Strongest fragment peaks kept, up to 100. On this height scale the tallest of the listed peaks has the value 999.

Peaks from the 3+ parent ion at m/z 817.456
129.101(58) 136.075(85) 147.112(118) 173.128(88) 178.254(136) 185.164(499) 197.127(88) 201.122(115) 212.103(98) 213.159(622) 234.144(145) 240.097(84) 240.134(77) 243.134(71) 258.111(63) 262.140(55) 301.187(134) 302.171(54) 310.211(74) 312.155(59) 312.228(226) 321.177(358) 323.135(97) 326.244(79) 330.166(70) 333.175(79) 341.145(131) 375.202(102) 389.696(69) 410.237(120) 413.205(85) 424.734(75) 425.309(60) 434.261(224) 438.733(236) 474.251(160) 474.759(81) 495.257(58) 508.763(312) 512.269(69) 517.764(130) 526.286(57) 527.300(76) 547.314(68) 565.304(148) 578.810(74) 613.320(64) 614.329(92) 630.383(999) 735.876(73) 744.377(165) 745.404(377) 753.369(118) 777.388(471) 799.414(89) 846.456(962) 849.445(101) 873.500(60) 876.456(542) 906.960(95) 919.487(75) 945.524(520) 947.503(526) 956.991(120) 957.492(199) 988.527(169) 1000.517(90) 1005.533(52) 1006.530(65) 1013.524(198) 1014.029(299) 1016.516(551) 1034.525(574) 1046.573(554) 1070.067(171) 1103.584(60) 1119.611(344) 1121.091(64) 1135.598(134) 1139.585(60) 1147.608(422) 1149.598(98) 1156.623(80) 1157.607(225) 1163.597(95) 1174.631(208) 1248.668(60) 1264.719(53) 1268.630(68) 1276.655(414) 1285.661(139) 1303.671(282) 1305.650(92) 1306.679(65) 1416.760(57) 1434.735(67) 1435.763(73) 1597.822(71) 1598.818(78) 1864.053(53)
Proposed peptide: VIVILTDVYGNKFN[+0.9840]NVLLTADK - 0.80 / VIVILTDVYGNKFNN[+0.9840]VLLTADK - 0.15
Measured neutral mass: 2449.346 Da
Labelled peaks under the best match: y(1)+ = 147.112; y(2)+ = 262.140; y(3)+ = 333.175; y(5)+ = 547.314; y(8)+ = 873.500; y(9)+ = 988.527; y(10)+ = 1135.598; y(13)+ = 1434.735; y(14)+ = 1597.822; y(14)++ = 799.414; y(17)++ = 956.991; y(18)++ = 1013.524; y(19)++ = 1070.067; y(20)++ = 1119.611; b(2)+ = 213.159; b(3)+ = 312.228; b(4)+ = 425.309; b(15)++ = 846.456; y(1)-H2O+ = 129.101; y(13)-H2O+ = 1416.760; a(2)+ = 185.164; int LTD-H2O = 312.155; int IVI = 326.244; int LTD = 330.166; immonium Y = 136.075; y(17)++ 13C = 957.492; y(18)++ 13C = 1014.029; y(14)+ 13C = 1598.818

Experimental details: The sample: organism: Saccharomyces cerevisiae. Proteins were digested with trypsin. Precursor fragmentation: HCD.